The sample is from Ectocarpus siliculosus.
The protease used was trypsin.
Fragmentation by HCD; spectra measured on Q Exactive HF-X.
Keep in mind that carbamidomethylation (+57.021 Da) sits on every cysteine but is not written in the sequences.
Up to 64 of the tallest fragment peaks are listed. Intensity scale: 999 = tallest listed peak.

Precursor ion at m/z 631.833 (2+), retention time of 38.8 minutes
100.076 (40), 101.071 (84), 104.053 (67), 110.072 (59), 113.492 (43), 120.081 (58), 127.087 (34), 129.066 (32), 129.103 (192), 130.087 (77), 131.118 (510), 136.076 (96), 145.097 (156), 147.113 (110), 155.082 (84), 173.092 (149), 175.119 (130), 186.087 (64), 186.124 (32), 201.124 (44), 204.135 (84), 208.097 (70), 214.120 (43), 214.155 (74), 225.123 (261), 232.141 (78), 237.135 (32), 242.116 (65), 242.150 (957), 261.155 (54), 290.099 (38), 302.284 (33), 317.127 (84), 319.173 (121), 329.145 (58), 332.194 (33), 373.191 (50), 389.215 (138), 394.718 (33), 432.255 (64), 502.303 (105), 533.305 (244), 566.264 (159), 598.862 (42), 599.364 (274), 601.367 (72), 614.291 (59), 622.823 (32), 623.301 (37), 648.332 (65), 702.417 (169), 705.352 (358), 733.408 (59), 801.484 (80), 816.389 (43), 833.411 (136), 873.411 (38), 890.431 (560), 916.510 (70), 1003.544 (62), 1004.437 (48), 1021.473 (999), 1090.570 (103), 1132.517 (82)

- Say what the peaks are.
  [(129.103, "y1-H2O"), (130.087, "y1-NH3"), (145.097, "a2"), (147.113, "y1"), (155.082, "b2-H2O"), (173.092, "b2"), (186.087, "int GAG"), (186.124, "y2-H2O"), (204.135, "y2"), (242.116, "b3-H2O"), (242.150, "int LGA"), (261.155, "y3"), (290.099, "int SSD"), (329.145, "b4-H2O"), (332.194, "y4"), (389.215, "y5"), (502.303, "y6"), (601.367, "y7"), (622.823, "parent-H2O^2+"), (702.417, "y8"), (801.484, "y9"), (916.510, "y10"), (1003.544, "y11"), (1090.570, "y12")]

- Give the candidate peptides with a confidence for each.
  ATSSDVTVLGAGGK, 0.99

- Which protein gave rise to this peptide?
  NAD(P)-binding domain-containing protein (Esi_0012_0056, D8LDG8), residues 107 to 120.

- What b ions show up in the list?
  b2.

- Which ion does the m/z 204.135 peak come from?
  The ion observed at m/z 204.135 is y2. It represents the last 2 residues (GK), charge 1+.